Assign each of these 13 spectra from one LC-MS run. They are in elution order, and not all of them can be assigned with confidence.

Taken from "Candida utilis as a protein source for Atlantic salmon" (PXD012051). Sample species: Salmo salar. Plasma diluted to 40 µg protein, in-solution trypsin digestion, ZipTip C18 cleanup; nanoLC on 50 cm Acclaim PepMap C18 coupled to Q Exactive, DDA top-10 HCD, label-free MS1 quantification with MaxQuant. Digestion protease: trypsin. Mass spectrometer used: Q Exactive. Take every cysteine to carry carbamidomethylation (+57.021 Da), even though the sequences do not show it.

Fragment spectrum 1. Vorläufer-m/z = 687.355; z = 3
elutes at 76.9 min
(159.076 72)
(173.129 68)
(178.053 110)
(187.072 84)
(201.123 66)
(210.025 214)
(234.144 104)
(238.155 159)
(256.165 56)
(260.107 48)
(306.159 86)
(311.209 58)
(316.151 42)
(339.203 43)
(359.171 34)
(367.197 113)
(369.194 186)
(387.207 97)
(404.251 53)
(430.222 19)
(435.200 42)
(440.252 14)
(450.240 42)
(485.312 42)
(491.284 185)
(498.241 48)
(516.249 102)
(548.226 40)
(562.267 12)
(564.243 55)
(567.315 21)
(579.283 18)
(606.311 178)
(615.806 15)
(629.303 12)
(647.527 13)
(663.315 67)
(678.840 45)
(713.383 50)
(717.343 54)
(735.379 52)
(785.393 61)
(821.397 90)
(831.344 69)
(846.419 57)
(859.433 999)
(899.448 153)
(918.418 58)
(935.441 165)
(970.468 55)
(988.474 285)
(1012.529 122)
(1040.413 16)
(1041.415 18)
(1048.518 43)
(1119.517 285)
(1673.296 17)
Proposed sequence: GELEDKINLLNSQN[Deamidated]SGISK (99%)
Mods: deamidation on N14; Elemental formula: C86H146N24O34; Bond coverage: 10 of 18
Ion assignments: y5 = 491.28, y6 = 606.31, y9 = 935.44, b8 = 899.45, b9 = 1012.53, y2 = 234.14, y10-NH3^2+ = 516.25, y8 = 821.40, b2 = 187.07, a2 = 159.08, b7 = 785.39, y9-NH3 = 918.42, y7-NH3 = 717.34, y4 = 404.25, y10 = 1048.52, y7-NH3^2+ = 359.17

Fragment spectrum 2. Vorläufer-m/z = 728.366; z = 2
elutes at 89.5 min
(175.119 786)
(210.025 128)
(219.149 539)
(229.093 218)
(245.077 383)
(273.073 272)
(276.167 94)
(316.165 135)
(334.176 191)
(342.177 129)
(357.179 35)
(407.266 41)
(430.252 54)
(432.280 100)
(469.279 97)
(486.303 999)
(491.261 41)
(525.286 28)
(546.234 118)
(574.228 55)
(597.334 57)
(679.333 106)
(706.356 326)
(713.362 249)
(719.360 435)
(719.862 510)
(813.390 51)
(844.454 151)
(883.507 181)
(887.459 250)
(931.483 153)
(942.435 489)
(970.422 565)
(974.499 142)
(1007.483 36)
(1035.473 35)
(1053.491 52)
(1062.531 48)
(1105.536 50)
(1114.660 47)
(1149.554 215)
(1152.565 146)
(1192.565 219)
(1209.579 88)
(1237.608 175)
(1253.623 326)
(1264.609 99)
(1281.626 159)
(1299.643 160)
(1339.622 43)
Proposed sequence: VFSMSPGLEPLTR with a sodium ion in place of a proton (+21.982 Da) (unlocalised) (40%) / another sequence or form (60%)
Ion assignments: y4 = 486.30, y1 = 175.12, b9 = 970.42, a2 = 219.15, precursor-H2O^2+ isotope = 719.86, a9 = 942.44, precursor-H2O^2+ = 719.36, a12 = 1253.62, y8-NH3 = 887.46, y11-NH3 = 1192.57, b3 = 334.18, b12 = 1281.63, y9-NH3 = 974.50, b3-H2O = 316.17, y4-NH3 = 469.28, y2 = 276.17, y11 = 1209.58, y10-NH3 = 1105.54, y12-NH3 = 1339.62

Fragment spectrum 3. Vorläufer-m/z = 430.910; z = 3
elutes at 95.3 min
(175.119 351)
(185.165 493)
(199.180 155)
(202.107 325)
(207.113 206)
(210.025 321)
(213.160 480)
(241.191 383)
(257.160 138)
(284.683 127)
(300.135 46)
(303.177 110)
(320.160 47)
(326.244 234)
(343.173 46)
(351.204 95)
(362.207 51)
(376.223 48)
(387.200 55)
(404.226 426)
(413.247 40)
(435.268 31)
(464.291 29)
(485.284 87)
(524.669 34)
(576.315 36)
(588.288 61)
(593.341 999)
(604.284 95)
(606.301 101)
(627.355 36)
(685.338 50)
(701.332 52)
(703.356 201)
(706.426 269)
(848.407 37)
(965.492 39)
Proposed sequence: VLIVYPW[Oxidation]TQR (75%) / another sequence or form (25%)
Ion assignments: a2 = 185.17, b2 = 213.16, y3 = 404.23, y1 = 175.12, b3 = 326.24, y5 = 703.36, y2 = 303.18, y4 = 606.30, y4-H2O = 588.29, y3-NH3 = 387.20, y5-H2O = 685.34, internal IVY = 376.22, internal PW[Oxidation] = 300.14, y5-H2O^2+ = 343.17, y7 = 965.49, y6-H2O = 848.41

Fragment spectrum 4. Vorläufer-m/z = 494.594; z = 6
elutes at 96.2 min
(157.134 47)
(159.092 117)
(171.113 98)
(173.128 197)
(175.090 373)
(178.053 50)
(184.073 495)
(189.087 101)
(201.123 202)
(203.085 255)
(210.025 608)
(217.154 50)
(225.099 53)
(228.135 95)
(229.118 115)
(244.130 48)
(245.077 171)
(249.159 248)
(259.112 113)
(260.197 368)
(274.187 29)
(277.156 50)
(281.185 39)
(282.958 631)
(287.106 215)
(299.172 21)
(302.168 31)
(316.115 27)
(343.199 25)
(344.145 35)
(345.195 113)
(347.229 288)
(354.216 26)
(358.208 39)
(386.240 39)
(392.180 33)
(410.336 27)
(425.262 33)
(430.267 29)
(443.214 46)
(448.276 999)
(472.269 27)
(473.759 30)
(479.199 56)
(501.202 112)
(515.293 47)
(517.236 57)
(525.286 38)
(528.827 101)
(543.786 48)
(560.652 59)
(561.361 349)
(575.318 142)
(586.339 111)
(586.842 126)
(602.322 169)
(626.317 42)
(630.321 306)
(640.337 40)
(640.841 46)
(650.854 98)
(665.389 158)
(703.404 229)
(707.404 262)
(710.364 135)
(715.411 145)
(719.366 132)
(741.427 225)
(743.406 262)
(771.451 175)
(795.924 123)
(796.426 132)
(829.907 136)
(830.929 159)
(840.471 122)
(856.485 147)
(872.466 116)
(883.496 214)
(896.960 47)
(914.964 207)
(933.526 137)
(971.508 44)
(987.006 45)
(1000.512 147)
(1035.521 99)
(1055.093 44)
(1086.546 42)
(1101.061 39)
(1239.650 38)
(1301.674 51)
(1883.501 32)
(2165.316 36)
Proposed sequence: MAGLGLYGHYVRPHVGTYLDEAITSIK at M+1 (90%)
Mods: none; Elemental formula: C135H209N35O38S; Bond coverage: 7 of 26
Ion assignments: y4 = 448.28, a2 = 175.09, y2 = 260.20, y5 = 561.36, y3 = 347.23, b2 = 203.09, internal GLG = 228.14, b17-NH3^2+ = 896.96, b18^2+ = 987.01, y5^2+ = 281.19, b20^2+ = 1101.06, b6-H2O = 525.29, internal YLD = 392.18, y4-H2O = 430.27, internal DEA = 316.12, internal AGLG = 299.17

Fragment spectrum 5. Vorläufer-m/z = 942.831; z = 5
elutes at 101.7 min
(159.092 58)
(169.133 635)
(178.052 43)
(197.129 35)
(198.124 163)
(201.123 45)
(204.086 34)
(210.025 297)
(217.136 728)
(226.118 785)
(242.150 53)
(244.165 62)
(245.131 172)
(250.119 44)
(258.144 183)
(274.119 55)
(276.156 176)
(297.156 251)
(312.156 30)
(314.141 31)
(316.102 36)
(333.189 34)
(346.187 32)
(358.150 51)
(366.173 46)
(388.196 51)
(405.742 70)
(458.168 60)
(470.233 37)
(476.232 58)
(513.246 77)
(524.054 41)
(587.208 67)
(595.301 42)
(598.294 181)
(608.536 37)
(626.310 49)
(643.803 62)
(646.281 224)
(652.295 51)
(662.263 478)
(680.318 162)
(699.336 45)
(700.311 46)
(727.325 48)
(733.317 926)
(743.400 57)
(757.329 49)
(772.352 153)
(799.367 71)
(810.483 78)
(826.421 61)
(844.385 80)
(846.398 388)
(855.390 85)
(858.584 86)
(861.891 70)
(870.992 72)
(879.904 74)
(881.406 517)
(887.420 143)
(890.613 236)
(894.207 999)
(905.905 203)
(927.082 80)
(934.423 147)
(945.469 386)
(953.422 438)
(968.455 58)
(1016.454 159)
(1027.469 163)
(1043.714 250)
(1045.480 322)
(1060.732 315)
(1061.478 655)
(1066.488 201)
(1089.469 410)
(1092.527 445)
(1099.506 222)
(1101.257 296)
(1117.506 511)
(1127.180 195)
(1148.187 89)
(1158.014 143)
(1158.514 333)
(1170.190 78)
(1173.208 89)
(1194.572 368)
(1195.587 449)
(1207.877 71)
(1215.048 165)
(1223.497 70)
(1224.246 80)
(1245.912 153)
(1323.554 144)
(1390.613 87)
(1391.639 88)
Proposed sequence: IMPQASFDQLHM[Oxidation]VSETVHDVLHACCKDEQGHFVLPCAEEK at M+1 (70%) / IMPQASFDQ[Deamidated]LHM[Oxidation]VSETVHDVLHACCKDEQGHFVLPCAEEK (10%) / IMPQ[Deamidated]ASFDQLHM[Oxidation]VSETVHDVLHACCKDEQGHFVLPCAEEK (5%) / another sequence or form (15%)
Ion assignments under the best match: y6 = 733.32, a2 = 217.14, y22^3+ = 881.41, y9 = 1092.53, y18^2+ = 1089.47, y7 = 846.40, y8 = 945.47, y19^2+ isotope = 1158.51, internal PQA = 297.16, internal PQASFD = 646.28, y2-H2O = 258.14, y2 = 276.16, b2 = 245.13, y13^2+ = 772.35, y19^2+ = 1158.01, y23^3+ = 927.08, internal PCAEE = 587.21, y11^2+ = 643.80, internal PCAE = 458.17, y4 = 476.23, y12-NH3^2+ = 699.34

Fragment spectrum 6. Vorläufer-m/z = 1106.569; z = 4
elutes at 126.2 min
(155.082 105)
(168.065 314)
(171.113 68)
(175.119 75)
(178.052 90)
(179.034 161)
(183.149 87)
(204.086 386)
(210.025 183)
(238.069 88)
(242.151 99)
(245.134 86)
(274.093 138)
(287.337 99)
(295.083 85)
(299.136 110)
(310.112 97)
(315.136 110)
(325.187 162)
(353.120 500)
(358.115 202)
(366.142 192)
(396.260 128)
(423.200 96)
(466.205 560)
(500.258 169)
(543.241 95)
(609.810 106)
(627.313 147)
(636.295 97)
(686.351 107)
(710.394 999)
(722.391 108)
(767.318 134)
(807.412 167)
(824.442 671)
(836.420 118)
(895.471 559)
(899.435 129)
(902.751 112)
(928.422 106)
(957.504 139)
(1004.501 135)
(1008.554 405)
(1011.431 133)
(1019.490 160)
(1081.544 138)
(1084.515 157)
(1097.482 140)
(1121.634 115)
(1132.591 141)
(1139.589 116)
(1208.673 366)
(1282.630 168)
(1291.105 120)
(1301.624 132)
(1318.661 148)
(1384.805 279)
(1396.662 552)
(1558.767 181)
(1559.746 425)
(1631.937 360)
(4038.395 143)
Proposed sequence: YYKPGLPFDIM[Oxidation]IQVGFQDGSPAHN[Deamidated]VPVQVSLLANPITSHR (40%) / YYKPGLPFDIM[Oxidation]IQ[Deamidated]VGFQDGSPAHNVPVQVSLLANPITSHR (25%) / YYKPGLPFDIM[Oxidation]IQVGFQ[Deamidated]DGSPAHNVPVQVSLLANPITSHR (20%) / another sequence or form (15%)
Ion assignments under the best match: y6 = 710.39, y7 = 824.44, y8 = 895.47, b25^2+ = 1396.66, y9 = 1008.55, y11 = 1208.67, y15 = 1631.94, b28^2+ = 1558.77, y4 = 500.26, y7-NH3 = 807.41, internal PVQ = 325.19, b19-H2O^2+ = 1084.52, internal PGLPFD = 627.31, b9 = 1081.54, internal KPGL = 396.26, y22-NH3^2+ = 1139.59, y10 = 1121.63, a2 = 299.14, b6 = 722.39, internal PG = 155.08, internal IQ = 242.15, internal AHN[Deamidated]V = 423.20, y1 = 175.12, internal GL = 171.11

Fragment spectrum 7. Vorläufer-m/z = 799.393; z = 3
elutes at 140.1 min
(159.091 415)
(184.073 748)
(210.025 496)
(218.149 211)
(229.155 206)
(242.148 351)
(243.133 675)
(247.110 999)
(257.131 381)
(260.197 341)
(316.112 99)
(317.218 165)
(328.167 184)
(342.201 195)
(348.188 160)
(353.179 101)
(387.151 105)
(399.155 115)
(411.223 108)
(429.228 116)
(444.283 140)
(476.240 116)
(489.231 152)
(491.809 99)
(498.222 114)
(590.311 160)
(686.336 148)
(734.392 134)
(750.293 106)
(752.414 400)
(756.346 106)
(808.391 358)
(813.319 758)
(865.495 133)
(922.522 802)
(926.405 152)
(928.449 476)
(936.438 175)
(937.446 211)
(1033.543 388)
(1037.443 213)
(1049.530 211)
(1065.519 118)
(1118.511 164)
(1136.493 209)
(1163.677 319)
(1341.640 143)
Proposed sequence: [Formyl]-TIVSQEEQIYQLQSMLESNK (35%) / another sequence or form (65%)
Ion assignments: b2 = 243.13, y7 = 808.39, y9 = 1049.53, b3 = 342.20, y8 = 936.44, y3 = 348.19, y5 = 590.31, b8-NH3 = 926.41, b6 = 686.34, b4 = 429.23, b4-H2O = 411.22

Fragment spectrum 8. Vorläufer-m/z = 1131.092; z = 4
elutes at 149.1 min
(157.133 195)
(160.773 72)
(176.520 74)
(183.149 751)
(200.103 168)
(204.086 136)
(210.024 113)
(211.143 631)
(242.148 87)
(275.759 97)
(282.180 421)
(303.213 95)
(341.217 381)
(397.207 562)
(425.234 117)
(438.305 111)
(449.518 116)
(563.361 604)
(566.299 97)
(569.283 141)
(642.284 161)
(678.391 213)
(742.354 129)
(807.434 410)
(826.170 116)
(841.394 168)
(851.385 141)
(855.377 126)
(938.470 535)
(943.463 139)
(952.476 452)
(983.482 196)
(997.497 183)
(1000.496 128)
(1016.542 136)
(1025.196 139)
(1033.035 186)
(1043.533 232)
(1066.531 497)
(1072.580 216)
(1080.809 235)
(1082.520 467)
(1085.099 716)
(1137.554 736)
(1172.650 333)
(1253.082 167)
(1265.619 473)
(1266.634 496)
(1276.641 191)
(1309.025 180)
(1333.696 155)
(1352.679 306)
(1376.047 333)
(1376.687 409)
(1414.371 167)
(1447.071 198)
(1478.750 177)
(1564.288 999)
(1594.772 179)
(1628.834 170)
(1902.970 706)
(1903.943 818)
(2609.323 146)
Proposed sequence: LAPLADNMQAQLKPLAENMQAQLKPLVDN[Deamidated]VQAQMEDLFRK (35%) / LAPLADNMQAQLKPLAEN[Deamidated]MQAQLKPLVDNVQAQMEDLFRK (10%) / another sequence or form (55%)
The site of the modification is ambiguous.
Ion assignments under the best match: y27^2+ = 1564.29, y16 = 1903.94, internal PL-CO = 183.15, y9 = 1137.55, internal PL = 211.14, y4 = 563.36, internal PLAD = 397.21, y7 = 938.47, y8 = 1066.53, b12 = 1266.63, y10 = 1265.62, y16^2+ = 952.48, b3 = 282.18, y6 = 807.43, y35^3+ = 1352.68, y5 = 678.39, a2 = 157.13, y13 = 1594.77, b30^2+ = 1628.83, internal QA = 200.10, internal PLADNM = 642.28, y9^2+ = 569.28, y16-H2O^2+ = 943.46, y17^2+ = 1016.54, internal PLVD = 425.23, internal KPLV = 438.31, y2 = 303.21, internal QL = 242.15

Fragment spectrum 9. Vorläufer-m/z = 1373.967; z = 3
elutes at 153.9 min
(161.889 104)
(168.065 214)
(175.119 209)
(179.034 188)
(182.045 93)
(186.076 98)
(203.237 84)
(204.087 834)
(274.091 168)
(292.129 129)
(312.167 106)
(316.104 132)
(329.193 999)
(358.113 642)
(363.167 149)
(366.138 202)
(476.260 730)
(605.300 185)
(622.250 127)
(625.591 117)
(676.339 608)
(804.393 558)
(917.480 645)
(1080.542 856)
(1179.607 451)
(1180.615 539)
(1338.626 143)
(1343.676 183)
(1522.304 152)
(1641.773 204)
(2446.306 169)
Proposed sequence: YQALMDVNILEGPDFFDEDYTGNQYVYLQAEFPGR at M+2 (85%) / YQALMDVN[Deamidated]ILEGPDFFDEDYTGNQYVYLQAEFPGR at M+1 (5%)
The 1 Da shift has two readings: isotope or deamidation.
Mods: none; Elemental formula: C188H265N43O60S; Bond coverage: 12 of 34
Ion assignments under the best match: y3 = 329.19, y9 = 1080.54, y4 = 476.26, y8 = 917.48, y6 = 676.34, y7 = 804.39, y10 isotope = 1180.62, y10 = 1179.61, y1 = 175.12, y14 = 1641.77, y5 = 605.30, b3 = 363.17, b2 = 292.13, internal PDFFD = 622.25, y3-NH3 = 312.17

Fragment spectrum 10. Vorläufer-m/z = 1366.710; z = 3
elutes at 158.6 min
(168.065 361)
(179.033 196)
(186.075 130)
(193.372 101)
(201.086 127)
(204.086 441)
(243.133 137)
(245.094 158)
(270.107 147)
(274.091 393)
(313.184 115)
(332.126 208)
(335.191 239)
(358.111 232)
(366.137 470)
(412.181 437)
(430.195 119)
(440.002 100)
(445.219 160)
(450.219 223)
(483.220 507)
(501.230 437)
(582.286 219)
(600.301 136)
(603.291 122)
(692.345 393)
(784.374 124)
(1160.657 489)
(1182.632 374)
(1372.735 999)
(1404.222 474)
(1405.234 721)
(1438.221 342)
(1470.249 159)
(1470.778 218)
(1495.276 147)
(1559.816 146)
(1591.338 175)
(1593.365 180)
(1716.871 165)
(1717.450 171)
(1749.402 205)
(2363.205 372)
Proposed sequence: GTEAAAVTTIEIMPMSLPDTIM[Oxidation]LNRPFLLFILEDSTK at M+3 (25%) / GTEAAAVTTIEIMPM[Oxidation]SLPDTIMLNRPFLLFILEDSTK at M+3 (20%) / GTEAAAVTTIEIMPMSLPDTIM[Oxidation]LN[Deamidated]RPFLLFILEDSTK at M+2 (5%) / another sequence or form (50%)
Ion assignments under the best match: b6-H2O = 483.22, y10-H2O = 1160.66, y24^2+ = 1404.22, b5-H2O = 412.18, b6 = 501.23, y6 = 692.35, y3 = 335.19, y4 = 450.22, b7-H2O = 582.29, b17 = 1716.87, b3-H2O = 270.11, b7 = 600.30, b9-H2O = 784.37, b5 = 430.20

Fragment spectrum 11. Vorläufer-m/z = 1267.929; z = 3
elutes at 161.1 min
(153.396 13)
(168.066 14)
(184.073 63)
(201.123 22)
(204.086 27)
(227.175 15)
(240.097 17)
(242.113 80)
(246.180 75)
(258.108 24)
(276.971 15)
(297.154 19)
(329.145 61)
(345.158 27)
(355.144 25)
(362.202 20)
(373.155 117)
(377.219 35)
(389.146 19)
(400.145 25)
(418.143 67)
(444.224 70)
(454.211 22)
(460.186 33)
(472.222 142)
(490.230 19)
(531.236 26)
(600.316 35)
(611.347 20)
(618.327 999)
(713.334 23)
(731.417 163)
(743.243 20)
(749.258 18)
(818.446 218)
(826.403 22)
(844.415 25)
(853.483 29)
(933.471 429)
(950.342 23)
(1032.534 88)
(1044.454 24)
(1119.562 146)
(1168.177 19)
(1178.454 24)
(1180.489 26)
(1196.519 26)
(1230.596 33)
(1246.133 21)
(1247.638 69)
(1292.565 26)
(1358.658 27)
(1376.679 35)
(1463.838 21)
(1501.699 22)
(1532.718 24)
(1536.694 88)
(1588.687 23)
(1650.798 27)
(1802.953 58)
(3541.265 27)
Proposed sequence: GSDNDASMTAFVLIAMQEASLLCEQSVN[Deamidated]SLPGSMVK (90%)
Mods: deamidation on N28; Elemental formula: C159H261N41O58S4; Bond coverage: 12 of 35
Ion assignments: y6 = 618.33, y9 = 933.47, y8 = 818.45, y7 = 731.42, y11 = 1119.56, internal PGSMV = 472.22, internal PGSM = 373.16, y10 = 1032.53, y14 = 1536.69, internal PGS = 242.11, y2 = 246.18, internal IAMQ = 444.22, y12 = 1247.64, internal QEA = 329.15, y13 = 1376.68, y3 = 377.22, y6-H2O = 600.32, internal AMQE = 460.19, y12-NH3 = 1230.60, y13-H2O = 1358.66, b13-NH3 = 1292.57, internal QE = 258.11, b10 = 950.34, internal SL = 201.12, internal MQE = 389.15, internal QE-H2O = 240.10, internal LI = 227.18

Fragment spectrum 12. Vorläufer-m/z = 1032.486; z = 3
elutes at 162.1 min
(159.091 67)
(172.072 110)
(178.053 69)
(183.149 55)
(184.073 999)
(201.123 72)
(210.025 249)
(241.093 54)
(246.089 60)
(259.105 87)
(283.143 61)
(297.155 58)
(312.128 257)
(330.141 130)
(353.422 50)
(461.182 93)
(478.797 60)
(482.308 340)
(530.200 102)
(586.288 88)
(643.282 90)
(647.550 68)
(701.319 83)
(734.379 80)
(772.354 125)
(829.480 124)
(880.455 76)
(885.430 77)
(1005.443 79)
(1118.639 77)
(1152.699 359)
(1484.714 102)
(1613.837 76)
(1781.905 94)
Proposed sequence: [Carbamyl]-QSAMSIMNVFYPAGASGLNDLIADEYFK (40%) / another sequence or form (60%)
Ion assignments: b3-H2O = 312.13, b3 = 330.14, y6 = 772.35, b1 = 172.07, y13 = 1484.71, b5-H2O = 530.20, b4 = 461.18, b6-H2O = 643.28, y4 = 586.29, b2 = 259.11, y5 = 701.32, b9 = 1005.44, y7 = 885.43, internal PAGA = 297.16, b2-H2O = 241.09

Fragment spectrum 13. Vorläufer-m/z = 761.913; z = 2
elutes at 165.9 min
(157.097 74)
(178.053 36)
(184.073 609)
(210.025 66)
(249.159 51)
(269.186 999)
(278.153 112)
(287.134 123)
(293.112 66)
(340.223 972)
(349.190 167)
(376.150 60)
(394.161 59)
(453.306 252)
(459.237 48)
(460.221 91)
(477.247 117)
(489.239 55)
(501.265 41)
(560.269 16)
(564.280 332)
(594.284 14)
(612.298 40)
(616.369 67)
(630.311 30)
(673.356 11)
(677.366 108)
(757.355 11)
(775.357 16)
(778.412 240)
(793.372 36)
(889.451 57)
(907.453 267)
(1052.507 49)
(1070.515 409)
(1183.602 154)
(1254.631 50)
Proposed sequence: [Acetyl]-LLALYETISQAMK (90%)
Mods: acetylation on the N-terminus; Elemental formula: C69H115N15O21S; Bond coverage: 10 of 12
Ion assignments: b2 = 269.19, b3 = 340.22, y9 = 1070.52, y5 = 564.28, y8 = 907.45, b4 = 453.31, y7 = 778.41, y3 = 349.19, y10 = 1183.60, internal SQA = 287.13, y4 = 477.25, y2 = 278.15, y6 = 677.37, y4-NH3 = 460.22, b5 = 616.37, internal YE = 293.11, internal YET-H2O = 376.15, internal YET = 394.16, y8-H2O = 889.45, y11 = 1254.63, y9-H2O = 1052.51, y4-H2O = 459.24